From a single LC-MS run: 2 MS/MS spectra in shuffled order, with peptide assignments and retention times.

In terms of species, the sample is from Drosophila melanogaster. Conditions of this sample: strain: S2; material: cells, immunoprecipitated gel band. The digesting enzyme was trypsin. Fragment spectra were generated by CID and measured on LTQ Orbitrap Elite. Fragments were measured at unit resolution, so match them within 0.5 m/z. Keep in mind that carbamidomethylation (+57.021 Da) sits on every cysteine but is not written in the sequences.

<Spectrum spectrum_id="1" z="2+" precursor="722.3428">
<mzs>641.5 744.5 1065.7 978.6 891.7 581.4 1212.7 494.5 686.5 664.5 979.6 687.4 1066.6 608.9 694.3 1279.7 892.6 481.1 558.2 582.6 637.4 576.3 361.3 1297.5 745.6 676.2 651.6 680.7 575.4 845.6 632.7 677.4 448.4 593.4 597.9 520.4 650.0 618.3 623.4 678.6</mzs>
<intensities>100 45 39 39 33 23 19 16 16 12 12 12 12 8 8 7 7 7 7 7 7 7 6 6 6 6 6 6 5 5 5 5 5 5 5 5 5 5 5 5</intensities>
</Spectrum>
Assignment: GSSFSSFYSSFIK (99%)
Annotated peaks: 361.3 -> b4-H2O; 448.4 -> b5-H2O; 494.5 -> y4; 581.4 -> y5; 597.9 -> y10-H2O 2+; 641.5 -> y11-H2O 2+; 744.5 -> y6; 745.6 -> y6 isotope; 891.7 -> y7; 892.6 -> y7 isotope; 978.6 -> y8; 979.6 -> y8 isotope; 1065.7 -> y9; 1066.6 -> y9 isotope; 1212.7 -> y10; 1279.7 -> b12-H2O
Elution time: 62.9 minutes

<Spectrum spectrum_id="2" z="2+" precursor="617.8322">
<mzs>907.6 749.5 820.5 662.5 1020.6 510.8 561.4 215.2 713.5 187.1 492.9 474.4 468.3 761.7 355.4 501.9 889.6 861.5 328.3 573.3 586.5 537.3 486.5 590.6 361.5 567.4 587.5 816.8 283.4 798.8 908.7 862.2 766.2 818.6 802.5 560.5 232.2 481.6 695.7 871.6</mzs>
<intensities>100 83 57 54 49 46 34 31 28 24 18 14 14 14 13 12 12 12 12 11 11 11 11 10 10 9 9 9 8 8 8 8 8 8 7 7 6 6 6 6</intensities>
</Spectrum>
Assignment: TLISASTSLEGR (99%)
Annotated peaks: 187.1 -> a2; 215.2 -> b2; 232.2 -> y2; 328.3 -> b3; 361.5 -> y3; 468.3 -> b5-H2O; 474.4 -> y4; 486.5 -> b5; 501.9 -> y10-H2O 2+; 510.8 -> y10 2+; 561.4 -> y5; 567.4 -> y11 2+; 662.5 -> y6; 749.5 -> y7; 802.5 -> y8-H2O; 820.5 -> y8; 889.6 -> y9-H2O; 907.6 -> y9; 908.7 -> y9 isotope; 1020.6 -> y10
Elution time: 40.3 minutes